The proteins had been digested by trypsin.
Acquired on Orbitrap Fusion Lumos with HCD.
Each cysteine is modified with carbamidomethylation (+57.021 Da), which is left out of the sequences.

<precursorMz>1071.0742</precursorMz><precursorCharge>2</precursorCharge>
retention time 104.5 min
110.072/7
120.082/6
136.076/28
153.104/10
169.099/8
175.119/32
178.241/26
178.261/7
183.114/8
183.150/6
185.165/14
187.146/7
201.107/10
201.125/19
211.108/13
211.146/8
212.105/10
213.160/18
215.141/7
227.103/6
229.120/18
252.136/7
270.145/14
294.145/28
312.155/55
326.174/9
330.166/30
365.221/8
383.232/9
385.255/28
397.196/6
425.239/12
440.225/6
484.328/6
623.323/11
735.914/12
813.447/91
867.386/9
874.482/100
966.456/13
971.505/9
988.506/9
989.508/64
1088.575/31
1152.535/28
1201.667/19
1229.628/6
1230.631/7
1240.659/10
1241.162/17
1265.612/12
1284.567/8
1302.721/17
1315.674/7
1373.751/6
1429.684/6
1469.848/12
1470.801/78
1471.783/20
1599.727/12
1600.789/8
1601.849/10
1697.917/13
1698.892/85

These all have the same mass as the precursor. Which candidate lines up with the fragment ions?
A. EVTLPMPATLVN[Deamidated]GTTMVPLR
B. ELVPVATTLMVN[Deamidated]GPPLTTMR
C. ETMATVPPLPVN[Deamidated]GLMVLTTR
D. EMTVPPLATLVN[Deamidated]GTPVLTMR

The peptide is EVTLPMPATLVN[Deamidated]GTTMVPLR (A).

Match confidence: firm
Annotated peaks:
175.119  y1
385.255  y3
484.328  y4
874.482  y8
989.508  y9
1088.575  y10
1201.667  y11
1302.721  y12
1373.751  y13
1470.801  y14
735.914  y14^2+
1601.849  y15
1698.892  y16
229.120  b2
330.166  b3
971.505  y9-H2O
211.108  b2-H2O
312.155  b3-H2O
425.239  b4-H2O
201.125  a2
169.099  int PA
183.150  int LP-CO
185.165  int LV-CO
187.146  int TL-CO
211.146  int LP
213.160  int LV
215.141  int TL
252.136  int PAT-H2O
270.145  int PAT
383.232  int PATL